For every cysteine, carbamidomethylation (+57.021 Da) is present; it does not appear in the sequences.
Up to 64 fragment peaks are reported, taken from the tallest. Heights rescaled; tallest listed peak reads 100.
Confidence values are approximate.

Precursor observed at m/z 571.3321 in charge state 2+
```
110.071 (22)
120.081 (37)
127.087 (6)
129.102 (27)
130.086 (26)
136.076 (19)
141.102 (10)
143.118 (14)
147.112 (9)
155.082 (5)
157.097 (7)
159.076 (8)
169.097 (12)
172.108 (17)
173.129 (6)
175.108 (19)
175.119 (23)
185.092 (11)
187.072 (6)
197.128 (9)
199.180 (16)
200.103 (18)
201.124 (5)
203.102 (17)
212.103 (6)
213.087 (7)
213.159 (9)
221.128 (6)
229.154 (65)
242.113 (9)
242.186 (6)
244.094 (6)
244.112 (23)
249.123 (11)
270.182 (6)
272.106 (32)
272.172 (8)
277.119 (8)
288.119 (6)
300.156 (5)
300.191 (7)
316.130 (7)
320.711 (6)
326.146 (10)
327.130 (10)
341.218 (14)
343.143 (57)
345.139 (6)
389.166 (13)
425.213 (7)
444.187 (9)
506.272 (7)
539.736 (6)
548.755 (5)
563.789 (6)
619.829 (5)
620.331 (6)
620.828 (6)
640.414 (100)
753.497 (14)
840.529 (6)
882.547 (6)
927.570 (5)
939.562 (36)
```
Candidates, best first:
1) TTGEIPVVAVR - 0.99
Modified residues: none | Molecular formula: C50H88N14O16 | Mass error: -0.5 ppm | Matched intensity: 30% | Cleavages seen: 5 of 10 | Source protein: Protein disulfide-isomerase A3 (PDIA3, P38657) | Species: Bos taurus | Termini: one end was not made by the enzyme | Order not fixed by the main ion series: P6-V10
Explained peaks:
- 175.119: y1
- 640.414: y6
- 320.711: y6^2+
- 753.497: y7
- 882.547: y8
- 939.562: y9
- 203.102: b2
- 389.166: b4
- 185.092: b2-H2O
- 242.113: b3-H2O
- 175.108: a2
- 270.182: internal VVA
- 288.119: internal TGE
- 300.156: internal GEI

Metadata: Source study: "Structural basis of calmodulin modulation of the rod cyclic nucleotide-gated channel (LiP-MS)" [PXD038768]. The sample analysed here came from Bos taurus. The protease used was trypsin. The measurements used Orbitrap Exploris 480 as the mass spectrometer and HCD for fragmentation.